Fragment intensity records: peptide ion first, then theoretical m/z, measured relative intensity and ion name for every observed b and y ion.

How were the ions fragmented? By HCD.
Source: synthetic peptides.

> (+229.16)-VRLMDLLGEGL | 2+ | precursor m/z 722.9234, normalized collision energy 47
132.102, 17% (y(1))
189.123, 14% (y(2))
329.239, 8% (b(1))
422.749, 100% (b(5)++)
479.291, 8% (b(6)++)
485.340, 5% (b(2))
535.833, 3% (b(7)++)
564.344, 4% (b(8)++)
598.424, 1% (b(3))
729.464, 5% (b(4))
844.491, 40% (b(5))
957.575, 5% (b(6))
1127.681, 1% (b(8))

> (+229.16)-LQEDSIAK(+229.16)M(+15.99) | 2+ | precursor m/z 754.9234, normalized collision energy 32
166.053, 4% (y(1))
343.254, 50% (b(1))
471.313, 31% (b(2))
523.311, 8% (y(2))
594.348, 12% (y(3))
600.355, 26% (b(3))
672.400, 93% (b(8)++)
707.432, 5% (y(4))
715.382, 100% (b(4))
794.464, 25% (y(5))
802.414, 26% (b(5))
909.491, 7% (y(6))
915.498, 32% (b(6))
986.536, 33% (b(7))
1038.534, 7% (y(7))
1166.592, 14% (y(8))

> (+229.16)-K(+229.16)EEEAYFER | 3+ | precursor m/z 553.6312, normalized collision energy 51
175.119, 100% (y(1))
226.119, 7% (y(3)++)
294.218, 7% (b(1)++)
304.162, 10% (y(2))
358.739, 16% (b(2)++)
423.260, 44% (b(3)++)
451.230, 10% (y(3))
487.782, 72% (b(4)++)
523.300, 14% (b(5)++)
587.428, 4% (b(1))
614.293, 9% (y(4))
685.330, 20% (y(5))
716.471, 3% (b(2))
814.373, 7% (y(6))
845.513, 5% (b(3))
943.416, 5% (y(7))
974.556, 9% (b(4))
1045.593, 2% (b(5))
1072.458, 4% (y(8))